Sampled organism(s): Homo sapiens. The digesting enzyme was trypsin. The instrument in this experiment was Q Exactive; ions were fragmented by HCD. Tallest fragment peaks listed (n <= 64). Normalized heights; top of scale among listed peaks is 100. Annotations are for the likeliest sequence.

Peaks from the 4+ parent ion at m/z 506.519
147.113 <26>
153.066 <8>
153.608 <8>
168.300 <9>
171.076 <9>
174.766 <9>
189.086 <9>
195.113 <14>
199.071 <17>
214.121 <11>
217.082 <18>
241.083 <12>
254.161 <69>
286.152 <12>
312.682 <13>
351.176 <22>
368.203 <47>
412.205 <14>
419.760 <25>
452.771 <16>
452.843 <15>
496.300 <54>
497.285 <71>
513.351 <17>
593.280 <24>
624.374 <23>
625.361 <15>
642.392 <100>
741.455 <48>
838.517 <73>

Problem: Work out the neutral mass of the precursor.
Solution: 2022.047 Da. Working: subtract the proton mass 1.00728 from the m/z, then multiply by 4.

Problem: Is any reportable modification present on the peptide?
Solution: Nope.

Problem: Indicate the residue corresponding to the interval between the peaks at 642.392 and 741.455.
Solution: The spacing of 99.063 matches valine (V), whose residue mass is 99.068.

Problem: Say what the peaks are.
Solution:
147.11: y1+ +K
513.35: y4+ +RPL
642.39: y5+ +E
741.46: y6+ +V
838.52: y7+ +P
419.76: y7++
254.16: b2+ +RP
368.20: b3+ +N
496.30: b4+ +K
312.68: b5++ +Q
593.28: b10++
624.37: y5-H2O+
625.36: y5-NH3+
351.18: b3-NH3+
189.09: int. ES-CO
199.07: int. ES-H2O
217.08: int. ES
286.15: int. ER

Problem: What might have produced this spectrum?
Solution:
- RPNKQEESESPVERPLK 99%

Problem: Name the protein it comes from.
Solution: SRSF protein kinase 1 (SRPK1, Q96SB4), residues 302 to 318.